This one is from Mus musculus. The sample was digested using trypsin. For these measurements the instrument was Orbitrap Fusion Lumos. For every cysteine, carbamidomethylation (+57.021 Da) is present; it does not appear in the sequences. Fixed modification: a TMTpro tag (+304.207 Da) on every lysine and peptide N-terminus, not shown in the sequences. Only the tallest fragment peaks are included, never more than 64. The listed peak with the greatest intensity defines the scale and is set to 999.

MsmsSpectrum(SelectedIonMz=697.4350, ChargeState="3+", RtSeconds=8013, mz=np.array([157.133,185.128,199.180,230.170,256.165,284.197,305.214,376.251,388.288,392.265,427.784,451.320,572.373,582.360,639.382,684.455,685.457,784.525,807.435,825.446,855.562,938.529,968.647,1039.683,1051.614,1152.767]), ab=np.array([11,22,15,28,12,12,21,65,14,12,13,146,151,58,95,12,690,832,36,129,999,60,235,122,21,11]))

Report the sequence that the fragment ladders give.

A precursor at m/z 697.4350 with charge 3+ means a neutral mass of 2089.283 Da.

We read the y series from the C-terminus, starting from water plus a proton (19.018):
y1 451.320: +432.302 = K(+304.21)
y2 582.360: +131.040 = M
y3 639.382: +57.022 = G
y? 825.446: +186.064 = a gap that could be W, or A + D, or E + G
y? 938.529: +113.083 = L/I
y? 1051.614: +113.085 = L/I
What is left from the last y ion to MH+: 1038.68 = a gap, not read here

b ladder, starting at 1.007 for a proton, read from the N-terminus:
b1 376.251: +375.244 = A with the terminal +304.21
b3 572.373: +196.122 = a gap that could be P + V
b4 685.457: +113.084 = L/I
b5 784.525: +99.068 = V
b6 855.562: +71.037 = A
b7 968.647: +113.085 = L/I
b8 1039.683: +71.036 = A
b9 1152.767: +113.084 = L/I

Reading, N- to C-terminus: A[gap 196.122]LVALALL[gap 186.064]GMK (unresolved stretches are given as masses). I and L are not distinguished.

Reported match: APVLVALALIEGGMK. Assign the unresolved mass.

196.122: PV, 196.121 by calculation
186.064: EG, 186.064 by calculation
Its calculated mass is 2089.283 Da, and the precursor gives 2089.283.

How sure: 99%
Ions assigned:
157.133 → int(AL-28)
185.128 → int(AL)
256.165 → int(ALA)
284.197 → int(LVA)
305.214 → cleaved tag
376.251 → b1
451.320 → y1
572.373 → b3
582.360 → y2
639.382 → y3
685.457 → b4
784.525 → b5
807.435 → y5-18
825.446 → y5
855.562 → b6
938.529 → y6
968.647 → b7
1039.683 → b8
1051.614 → y7
1152.767 → b9